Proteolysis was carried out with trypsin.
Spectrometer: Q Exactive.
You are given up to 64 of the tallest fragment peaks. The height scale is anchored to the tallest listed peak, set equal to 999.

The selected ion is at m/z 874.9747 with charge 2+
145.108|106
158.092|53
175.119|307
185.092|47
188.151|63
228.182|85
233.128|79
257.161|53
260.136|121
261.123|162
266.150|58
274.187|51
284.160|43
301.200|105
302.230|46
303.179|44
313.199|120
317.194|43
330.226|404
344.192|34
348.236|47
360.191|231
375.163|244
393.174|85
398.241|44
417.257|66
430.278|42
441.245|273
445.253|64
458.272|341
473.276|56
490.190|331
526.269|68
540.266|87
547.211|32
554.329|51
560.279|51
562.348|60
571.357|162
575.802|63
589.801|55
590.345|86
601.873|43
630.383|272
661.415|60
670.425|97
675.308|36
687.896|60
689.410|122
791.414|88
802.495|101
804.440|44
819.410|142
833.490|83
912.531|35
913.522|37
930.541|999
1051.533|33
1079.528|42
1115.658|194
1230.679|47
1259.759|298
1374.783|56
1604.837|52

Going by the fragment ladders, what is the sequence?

The precursor's neutral mass is 1747.935 Da, given m/z 874.9747 and charge 2+.

Series: y; read from: C-terminus; start: water plus a proton (19.018):
y1 175.119: +156.101 = R
y2 274.187: +99.068 = V
y4 458.272: +184.085 = perhaps P + S (order unknown)
y5 571.357: +113.085 = L/I
y6 670.425: +99.068 = V
y7 833.490: +163.065 = Y
y8 930.541: +97.051 = P
y10 1259.759: +329.218 = perhaps G + K(+144.10) (order unknown)
y11 1374.783: +115.024 = maybe D
From the end of the y ladder to the whole peptide (MH+): 374.16 = maybe D + D, after taking off the terminal +144.10

Starting from a proton (1.007), the b series reads from the N-terminus:
b1 260.136: +259.129 = D with the terminal +144.10
b2 375.163: +115.027 = D
b3 490.190: +115.027 = maybe D
b4 547.211: +57.021 = G
b5 819.410: +272.199 = K(+144.10)
b7 1079.528: +260.118 = perhaps L/I + M(+15.99), or P + Y (order unknown)

Together the steps give [iTRAQ4plex]-DD(115.027 Da)GK[iTRAQ4plex]PYVL(184.085 Da)VR, with each open stretch written as its mass. Leu and Ile weigh the same, so both are written L.

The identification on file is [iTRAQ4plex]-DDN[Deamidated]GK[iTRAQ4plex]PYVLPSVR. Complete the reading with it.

- N[Deamidated]: calculated 115.027, observed 115.027
- PS: calculated 184.085, observed 184.085
The peptide's calculated mass is 1747.935 Da.

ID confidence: 99%
Peak annotations: 145.108 (whole tag), 158.092 (y1-NH3), 175.119 (y1), 185.092 (int. PS), 233.128 (int. PY-CO), 257.161 (y2-NH3), 260.136 (b1), 261.123 (int. PY), 266.150 (int. PSV-H2O), 274.187 (y2), 284.160 (int. PSV), 302.230 (int. GK[iTRAQ4plex]-CO), 330.226 (int. GK[iTRAQ4plex]), 344.192 (y3-NH3), 360.191 (int. PYV), 375.163 (b2), 441.245 (y4-NH3), 445.253 (int. N[Deamidated]GK[iTRAQ4plex]), 458.272 (y4), 473.276 (int. PYVL), 490.190 (b3), 540.266 (b7++), 547.211 (b4), 554.329 (y5-NH3), 560.279 (int. DN[Deamidated]GK[iTRAQ4plex]), 571.357 (y5), 589.801 (b8++), 590.345 (int. GK[iTRAQ4plex]PY), 601.873 (y9++), 630.383 (y10++), 670.425 (y6), 687.896 (y11++), 791.414 (a5), 819.410 (b5), 833.490 (y7), 912.531 (y8-H2O), 913.522 (y8-NH3), 930.541 (y8), 1051.533 (a7), 1079.528 (b7), 1259.759 (y10), 1374.783 (y11)